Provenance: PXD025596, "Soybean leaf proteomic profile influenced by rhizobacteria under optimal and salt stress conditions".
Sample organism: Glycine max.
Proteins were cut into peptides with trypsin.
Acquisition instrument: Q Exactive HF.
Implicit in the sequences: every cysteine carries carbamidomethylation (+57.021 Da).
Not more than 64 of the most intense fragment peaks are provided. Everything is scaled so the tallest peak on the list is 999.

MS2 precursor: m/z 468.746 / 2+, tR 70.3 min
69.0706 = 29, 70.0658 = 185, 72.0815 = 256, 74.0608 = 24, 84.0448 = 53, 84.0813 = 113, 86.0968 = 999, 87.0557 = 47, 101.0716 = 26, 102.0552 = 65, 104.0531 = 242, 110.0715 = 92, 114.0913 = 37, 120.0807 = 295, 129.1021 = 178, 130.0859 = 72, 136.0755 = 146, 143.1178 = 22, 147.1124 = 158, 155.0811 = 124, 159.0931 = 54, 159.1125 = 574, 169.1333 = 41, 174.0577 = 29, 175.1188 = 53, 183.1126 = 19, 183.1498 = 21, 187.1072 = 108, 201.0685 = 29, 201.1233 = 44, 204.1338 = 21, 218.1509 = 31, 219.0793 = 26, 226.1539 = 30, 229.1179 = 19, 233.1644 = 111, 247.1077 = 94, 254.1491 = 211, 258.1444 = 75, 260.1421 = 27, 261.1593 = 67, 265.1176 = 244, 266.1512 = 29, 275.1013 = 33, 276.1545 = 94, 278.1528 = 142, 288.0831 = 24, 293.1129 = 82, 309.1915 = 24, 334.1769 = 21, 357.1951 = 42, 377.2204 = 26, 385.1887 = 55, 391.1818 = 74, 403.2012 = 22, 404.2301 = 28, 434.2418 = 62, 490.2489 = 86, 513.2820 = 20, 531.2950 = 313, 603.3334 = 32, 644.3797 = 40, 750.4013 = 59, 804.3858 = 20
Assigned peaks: 147.1124 y1+, 278.1528 y2+, 377.2204 y3+, 434.2418 y4+, 531.2950 y5+, 266.1512 y5++, 644.3797 y6+, 293.1129 b2+, 129.1021 y1-H2O+, 130.0859 y1-NH3+, 260.1421 y2-H2O+, 275.1013 b2-H2O+, 102.0552 a1+, 265.1176 a2+, 155.0811 int. PG, 254.1491 int. PGV, 385.1887 int. PGVM, 70.0658 immonium P, 72.0815 immonium V, 84.0448 immonium E-H2O, 84.0813 immonium K-NH3, 86.0968 immonium L/I, 104.0531 immonium M, 136.0755 immonium Y
Ranking: {"EYIPGVMK": 0.99}
PTMs: none | Formula: C43H69N9O12S | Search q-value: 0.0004